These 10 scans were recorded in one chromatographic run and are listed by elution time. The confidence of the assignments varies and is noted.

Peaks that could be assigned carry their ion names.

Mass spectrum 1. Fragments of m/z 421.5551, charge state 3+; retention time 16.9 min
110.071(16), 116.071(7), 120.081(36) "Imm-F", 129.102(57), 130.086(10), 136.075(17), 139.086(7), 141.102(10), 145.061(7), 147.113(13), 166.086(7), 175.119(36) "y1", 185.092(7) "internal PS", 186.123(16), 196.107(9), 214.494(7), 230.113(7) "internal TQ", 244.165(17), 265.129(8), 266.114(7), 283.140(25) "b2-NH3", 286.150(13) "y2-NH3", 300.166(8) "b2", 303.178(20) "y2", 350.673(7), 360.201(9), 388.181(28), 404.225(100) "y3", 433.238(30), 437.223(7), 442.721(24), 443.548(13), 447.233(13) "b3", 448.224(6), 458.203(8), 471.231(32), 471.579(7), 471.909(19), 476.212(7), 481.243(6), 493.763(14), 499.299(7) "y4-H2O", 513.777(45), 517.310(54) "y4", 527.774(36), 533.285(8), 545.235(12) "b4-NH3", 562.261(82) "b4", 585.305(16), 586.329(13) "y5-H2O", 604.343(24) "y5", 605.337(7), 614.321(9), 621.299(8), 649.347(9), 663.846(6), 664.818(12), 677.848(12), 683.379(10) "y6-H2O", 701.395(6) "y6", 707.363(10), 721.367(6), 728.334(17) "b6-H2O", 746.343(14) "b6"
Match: NK[Carbamidomethyl]FDPSLTQR
Confidence in the match: 0.55
Competing matches: [Carbamidomethyl]-NKFDPSLTQR (prob. 0.20)
The fragments leave the site open.

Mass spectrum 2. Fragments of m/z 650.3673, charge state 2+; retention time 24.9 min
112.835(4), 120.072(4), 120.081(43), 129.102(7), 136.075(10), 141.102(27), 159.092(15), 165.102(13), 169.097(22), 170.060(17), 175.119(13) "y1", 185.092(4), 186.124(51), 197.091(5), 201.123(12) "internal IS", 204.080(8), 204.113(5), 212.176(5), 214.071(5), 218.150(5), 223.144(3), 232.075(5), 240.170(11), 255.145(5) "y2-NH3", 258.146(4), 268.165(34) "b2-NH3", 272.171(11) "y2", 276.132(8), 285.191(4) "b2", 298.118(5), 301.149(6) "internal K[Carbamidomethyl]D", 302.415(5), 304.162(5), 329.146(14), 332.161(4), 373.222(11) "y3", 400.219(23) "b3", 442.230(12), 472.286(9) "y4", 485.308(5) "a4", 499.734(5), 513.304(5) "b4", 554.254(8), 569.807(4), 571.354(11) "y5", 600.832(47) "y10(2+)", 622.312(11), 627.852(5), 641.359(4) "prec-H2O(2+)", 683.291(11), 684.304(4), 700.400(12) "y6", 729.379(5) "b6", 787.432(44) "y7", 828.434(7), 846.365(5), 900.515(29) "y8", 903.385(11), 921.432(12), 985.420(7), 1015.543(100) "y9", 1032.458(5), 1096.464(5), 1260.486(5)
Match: VK[Carbamidomethyl]DISEVVTPR
Confidence in the match: 0.75
Competing matches: none

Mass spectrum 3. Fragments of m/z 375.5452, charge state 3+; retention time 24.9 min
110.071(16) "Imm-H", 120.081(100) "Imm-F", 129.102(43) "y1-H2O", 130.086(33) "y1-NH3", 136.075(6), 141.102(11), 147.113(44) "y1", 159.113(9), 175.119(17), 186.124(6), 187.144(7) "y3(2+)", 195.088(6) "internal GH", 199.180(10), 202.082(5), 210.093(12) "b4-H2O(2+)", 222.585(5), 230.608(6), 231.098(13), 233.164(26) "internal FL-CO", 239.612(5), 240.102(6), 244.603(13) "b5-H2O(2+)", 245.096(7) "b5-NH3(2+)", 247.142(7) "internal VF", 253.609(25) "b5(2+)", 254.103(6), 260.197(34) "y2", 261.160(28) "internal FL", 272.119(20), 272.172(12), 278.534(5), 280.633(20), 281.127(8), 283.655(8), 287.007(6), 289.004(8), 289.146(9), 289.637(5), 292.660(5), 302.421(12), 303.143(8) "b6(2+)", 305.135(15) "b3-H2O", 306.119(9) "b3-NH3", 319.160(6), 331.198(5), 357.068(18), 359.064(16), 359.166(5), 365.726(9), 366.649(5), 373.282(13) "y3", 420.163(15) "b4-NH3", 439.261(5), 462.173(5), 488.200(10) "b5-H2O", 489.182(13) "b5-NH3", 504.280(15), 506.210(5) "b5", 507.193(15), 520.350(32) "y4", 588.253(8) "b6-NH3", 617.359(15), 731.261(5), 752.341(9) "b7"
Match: QGHNS[Dehydrated]VFLIK
Confidence in the match: 0.90
Competing matches: none
Bond coverage: 5 of 9

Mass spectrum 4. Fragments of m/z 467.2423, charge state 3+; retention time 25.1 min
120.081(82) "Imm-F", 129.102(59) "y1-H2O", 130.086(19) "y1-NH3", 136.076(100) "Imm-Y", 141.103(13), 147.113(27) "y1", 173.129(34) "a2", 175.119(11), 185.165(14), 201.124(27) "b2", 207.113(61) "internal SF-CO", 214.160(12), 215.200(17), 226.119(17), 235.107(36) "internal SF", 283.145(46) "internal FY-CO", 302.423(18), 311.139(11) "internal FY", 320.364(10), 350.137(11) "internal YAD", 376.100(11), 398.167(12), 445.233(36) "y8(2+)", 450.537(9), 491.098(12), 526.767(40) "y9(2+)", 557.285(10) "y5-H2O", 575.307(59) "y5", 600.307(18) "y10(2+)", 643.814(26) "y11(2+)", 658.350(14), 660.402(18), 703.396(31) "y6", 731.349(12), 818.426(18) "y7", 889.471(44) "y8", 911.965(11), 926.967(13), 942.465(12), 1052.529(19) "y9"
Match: LSFYADKPETTK
Confidence in the match: 0.99
Competing matches: none
Bond coverage: 8 of 11
Cleavage: one end was not made by the enzyme

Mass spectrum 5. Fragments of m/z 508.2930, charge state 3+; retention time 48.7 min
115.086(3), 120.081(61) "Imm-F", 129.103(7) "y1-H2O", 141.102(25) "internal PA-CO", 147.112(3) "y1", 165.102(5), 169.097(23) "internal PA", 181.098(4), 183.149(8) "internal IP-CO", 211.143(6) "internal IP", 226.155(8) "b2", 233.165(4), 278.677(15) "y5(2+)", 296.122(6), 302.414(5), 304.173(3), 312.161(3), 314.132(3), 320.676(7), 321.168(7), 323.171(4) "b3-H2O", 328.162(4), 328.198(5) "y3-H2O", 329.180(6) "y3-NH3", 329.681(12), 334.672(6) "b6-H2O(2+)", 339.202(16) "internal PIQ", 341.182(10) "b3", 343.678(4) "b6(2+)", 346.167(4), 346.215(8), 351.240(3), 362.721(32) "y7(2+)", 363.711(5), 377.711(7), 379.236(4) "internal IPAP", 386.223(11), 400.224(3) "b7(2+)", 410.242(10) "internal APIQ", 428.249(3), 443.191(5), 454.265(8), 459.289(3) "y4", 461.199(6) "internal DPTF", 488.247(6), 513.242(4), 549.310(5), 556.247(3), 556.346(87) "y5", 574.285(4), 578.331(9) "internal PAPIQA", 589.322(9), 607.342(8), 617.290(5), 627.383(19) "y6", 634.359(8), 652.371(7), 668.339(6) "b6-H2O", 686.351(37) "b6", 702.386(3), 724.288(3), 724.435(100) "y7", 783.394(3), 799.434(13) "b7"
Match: PKDPTFIPAPIQAK
Confidence in the match: 0.99
Competing matches: none
Bond coverage: 8 of 13

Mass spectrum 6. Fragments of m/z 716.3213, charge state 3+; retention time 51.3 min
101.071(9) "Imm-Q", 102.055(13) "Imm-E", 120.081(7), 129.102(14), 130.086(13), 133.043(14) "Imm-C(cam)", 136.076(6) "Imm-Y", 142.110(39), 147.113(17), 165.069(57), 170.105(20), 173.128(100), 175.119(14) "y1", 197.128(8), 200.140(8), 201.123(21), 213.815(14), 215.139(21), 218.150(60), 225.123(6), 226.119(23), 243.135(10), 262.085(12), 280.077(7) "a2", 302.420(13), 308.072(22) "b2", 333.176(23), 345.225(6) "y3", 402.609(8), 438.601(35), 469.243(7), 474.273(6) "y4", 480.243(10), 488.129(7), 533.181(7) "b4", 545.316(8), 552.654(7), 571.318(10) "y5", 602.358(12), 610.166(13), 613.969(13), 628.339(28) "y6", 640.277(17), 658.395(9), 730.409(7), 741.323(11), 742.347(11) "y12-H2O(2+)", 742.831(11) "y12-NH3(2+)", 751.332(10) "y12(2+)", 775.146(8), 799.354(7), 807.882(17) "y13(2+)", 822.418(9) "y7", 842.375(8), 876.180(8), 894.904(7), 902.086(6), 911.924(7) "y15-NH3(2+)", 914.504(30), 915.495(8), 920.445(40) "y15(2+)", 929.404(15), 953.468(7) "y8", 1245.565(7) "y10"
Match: M[Oxidation]C[Carbamidomethyl]PQLQQYEMH[Carbamidomethyl]GPEGLR
Confidence in the match: 0.75
Competing matches: none

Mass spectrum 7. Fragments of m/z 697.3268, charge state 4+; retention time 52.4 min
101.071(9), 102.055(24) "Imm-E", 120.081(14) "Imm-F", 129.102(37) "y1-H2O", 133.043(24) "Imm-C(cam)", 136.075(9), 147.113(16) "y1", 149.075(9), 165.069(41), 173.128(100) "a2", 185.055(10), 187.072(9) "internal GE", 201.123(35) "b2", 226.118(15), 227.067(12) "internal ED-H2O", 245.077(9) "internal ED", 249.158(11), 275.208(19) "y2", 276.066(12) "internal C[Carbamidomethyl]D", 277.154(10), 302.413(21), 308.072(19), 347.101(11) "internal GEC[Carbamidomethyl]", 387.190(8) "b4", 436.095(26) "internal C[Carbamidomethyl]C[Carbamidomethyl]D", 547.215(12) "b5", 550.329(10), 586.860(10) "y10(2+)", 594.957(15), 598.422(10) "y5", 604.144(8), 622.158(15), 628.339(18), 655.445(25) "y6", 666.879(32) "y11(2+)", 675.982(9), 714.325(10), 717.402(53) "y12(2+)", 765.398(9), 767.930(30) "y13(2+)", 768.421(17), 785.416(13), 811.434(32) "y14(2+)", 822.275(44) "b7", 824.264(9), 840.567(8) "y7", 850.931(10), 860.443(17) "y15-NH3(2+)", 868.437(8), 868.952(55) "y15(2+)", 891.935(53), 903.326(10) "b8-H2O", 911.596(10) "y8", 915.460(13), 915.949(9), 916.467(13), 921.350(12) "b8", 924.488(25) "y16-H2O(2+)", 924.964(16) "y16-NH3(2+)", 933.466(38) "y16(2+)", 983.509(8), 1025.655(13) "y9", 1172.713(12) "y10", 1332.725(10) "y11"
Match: SLGEC[Carbamidomethyl]C[Carbamidomethyl]DVEDSTTC[Carbamidomethyl]FNAK[Carbamidomethyl]GPLLKK
Confidence in the match: 0.90
Competing matches: none
Bond coverage: 18 of 23

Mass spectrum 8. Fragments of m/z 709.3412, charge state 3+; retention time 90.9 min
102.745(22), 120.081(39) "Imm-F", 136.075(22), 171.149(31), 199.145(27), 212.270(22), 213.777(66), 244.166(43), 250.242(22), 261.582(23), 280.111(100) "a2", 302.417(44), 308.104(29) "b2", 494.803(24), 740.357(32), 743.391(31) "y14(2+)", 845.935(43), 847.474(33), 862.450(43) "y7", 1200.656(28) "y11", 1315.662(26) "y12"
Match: C[Carbamidomethyl]FEGFGIDGPAIAK[Carbamidomethyl]C[Carbamidomethyl]LGEK
Confidence in the match: 0.30
Competing matches: none

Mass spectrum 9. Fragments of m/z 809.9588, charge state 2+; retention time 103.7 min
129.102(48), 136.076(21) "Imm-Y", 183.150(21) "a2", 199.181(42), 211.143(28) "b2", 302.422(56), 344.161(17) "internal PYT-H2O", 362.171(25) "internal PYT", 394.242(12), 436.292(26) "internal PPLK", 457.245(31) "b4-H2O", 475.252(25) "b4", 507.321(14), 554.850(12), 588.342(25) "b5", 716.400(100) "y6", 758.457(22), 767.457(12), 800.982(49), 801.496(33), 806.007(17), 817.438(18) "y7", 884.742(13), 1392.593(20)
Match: LPYTIITTPPLKDF
Confidence in the match: 0.90
Competing matches: none
Bond coverage: 5 of 13
Cleavage: one end was not made by the enzyme

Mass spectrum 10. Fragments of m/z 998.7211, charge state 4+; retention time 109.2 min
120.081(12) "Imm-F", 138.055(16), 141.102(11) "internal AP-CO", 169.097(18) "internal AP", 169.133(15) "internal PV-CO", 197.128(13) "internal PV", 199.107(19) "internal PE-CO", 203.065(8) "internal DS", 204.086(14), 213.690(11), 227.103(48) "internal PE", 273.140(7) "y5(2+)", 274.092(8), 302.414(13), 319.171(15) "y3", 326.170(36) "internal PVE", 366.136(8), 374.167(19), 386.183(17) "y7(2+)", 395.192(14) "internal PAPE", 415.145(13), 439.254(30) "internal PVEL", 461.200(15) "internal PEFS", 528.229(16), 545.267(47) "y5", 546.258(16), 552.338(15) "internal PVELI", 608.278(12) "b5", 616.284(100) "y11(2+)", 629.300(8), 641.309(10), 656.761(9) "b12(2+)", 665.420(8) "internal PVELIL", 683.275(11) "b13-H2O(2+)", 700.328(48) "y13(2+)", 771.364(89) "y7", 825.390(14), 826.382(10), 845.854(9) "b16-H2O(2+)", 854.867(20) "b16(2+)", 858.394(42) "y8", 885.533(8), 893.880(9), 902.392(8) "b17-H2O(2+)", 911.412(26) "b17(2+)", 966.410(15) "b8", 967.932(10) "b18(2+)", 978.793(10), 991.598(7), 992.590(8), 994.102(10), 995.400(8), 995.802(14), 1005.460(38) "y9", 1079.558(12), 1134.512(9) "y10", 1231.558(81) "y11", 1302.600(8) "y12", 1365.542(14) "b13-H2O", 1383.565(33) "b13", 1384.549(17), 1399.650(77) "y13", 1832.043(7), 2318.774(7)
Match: LHDNQN[Deamidated]GWSGDSAPVELILSDETLPAPEFSPEPESGR
Confidence in the match: 0.85
Competing matches: none
Bond coverage: 16 of 36

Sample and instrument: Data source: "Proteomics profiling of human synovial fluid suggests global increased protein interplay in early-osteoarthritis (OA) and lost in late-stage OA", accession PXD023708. The sample was sourced from Homo sapiens. Experimental condition: material: synovial fluid; clinical group: knee osteoarthritis. For digestion, trypsin was used. How were the spectra acquired? On Q Exactive HF-X, using HCD.